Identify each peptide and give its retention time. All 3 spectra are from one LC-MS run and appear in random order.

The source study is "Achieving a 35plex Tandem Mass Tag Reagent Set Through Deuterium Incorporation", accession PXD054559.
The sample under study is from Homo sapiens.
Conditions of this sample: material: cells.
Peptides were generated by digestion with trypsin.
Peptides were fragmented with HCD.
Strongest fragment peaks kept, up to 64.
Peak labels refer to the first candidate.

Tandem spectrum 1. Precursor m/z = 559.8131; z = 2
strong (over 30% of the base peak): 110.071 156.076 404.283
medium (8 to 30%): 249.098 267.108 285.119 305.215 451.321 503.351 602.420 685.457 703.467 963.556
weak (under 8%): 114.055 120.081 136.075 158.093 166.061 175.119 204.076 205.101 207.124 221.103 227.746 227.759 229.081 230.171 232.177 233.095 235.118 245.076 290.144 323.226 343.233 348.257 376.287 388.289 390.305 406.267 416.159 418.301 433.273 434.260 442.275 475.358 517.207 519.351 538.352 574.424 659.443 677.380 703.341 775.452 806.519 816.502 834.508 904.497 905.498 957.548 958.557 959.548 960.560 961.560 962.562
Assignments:
156.076: y1 +H
285.119: y2 +E
416.159: y3 +M
517.207: y4 +T
404.283: b1 +[+304.2071]-V
503.351: b2 +V
602.420: b3 +V
703.467: b4 +T
834.508: b5 +M
963.556: b6 +E
267.108: y2-H2O
685.457: b4-H2O
816.502: b5-H2O
376.287: a1
475.358: a2
574.424: a3
205.101: internal-TM-CO
233.095: internal-TM
110.071: H immonium
305.215: intact tag
Likeliest peptide: [+304.2071]-VVVTMEH
Reliability: near certain, 99%
Not ruled out: none found
Elution time: 31.0 minutes

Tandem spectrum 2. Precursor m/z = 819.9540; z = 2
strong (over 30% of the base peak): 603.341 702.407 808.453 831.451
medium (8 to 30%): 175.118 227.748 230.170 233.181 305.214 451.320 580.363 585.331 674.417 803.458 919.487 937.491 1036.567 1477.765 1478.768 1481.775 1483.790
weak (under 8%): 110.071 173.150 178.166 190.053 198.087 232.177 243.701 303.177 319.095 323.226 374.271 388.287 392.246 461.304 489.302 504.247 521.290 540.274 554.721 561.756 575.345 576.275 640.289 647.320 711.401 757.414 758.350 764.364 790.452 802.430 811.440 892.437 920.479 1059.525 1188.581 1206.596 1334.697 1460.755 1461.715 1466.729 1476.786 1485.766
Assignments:
451.320: y1 +K[+304.2071]
580.363: y2 +E
711.401: y3 +M
808.453: y4 +P
937.491: y5 +E
1036.567: y6 +V
489.302: b2 +[+304.2071]-PS
603.341: b3 +N
702.407: b4 +V
831.451: b5 +E
1059.525: b7 +PM
1188.581: b8 +E
790.452: y4-H2O
919.487: y5-H2O
920.479: y5-NH3
585.331: b3-H2O
374.271: a1
461.304: a2
575.345: a3
674.417: a4
803.458: a5
811.440: precursor-NH3^2
305.214: intact tag
Likeliest peptide: [+304.2071]-PSNVEPMEK[+304.2071]
Reliability: near certain, 99%
Not ruled out: none found
Elution time: 31.5 minutes

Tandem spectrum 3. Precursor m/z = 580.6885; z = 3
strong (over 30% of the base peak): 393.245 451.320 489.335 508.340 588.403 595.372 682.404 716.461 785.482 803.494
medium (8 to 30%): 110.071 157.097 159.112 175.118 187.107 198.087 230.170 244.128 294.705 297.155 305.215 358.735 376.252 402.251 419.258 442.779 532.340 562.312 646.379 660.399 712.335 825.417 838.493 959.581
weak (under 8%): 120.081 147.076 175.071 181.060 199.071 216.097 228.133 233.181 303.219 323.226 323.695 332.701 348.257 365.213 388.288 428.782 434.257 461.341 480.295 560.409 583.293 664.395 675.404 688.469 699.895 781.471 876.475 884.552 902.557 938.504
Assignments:
451.320: y1 +K[+304.2071]
508.340: y2 +G
595.372: y3 +S
682.404: y4 +S
781.471: y5 +V
838.493: y6 +G
376.252: b1 +[+304.2071]-A
489.335: b2 +I
588.403: b3 +V
716.461: b4 +Q
803.494: b5 +S
902.557: b6 +V
959.581: b7 +G
664.395: y4-H2O
332.701: y4-H2O^2
785.482: b5-H2O
884.552: b6-H2O
348.257: a1
461.341: a2
560.409: a3
688.469: a4
147.076: internal-SS-CO
157.097: internal-VG
159.112: internal-SV-CO
175.071: internal-SS
187.107: internal-SV
198.087: internal-QS-H2O
216.097: internal-QS
228.133: internal-VQ
244.128: internal-SVG
305.215: intact tag
Likeliest peptide: [+304.2071]-AIVQSVGVSSGK[+304.2071]
Reliability: near certain, 99%
Not ruled out: none found
Elution time: 44.9 minutes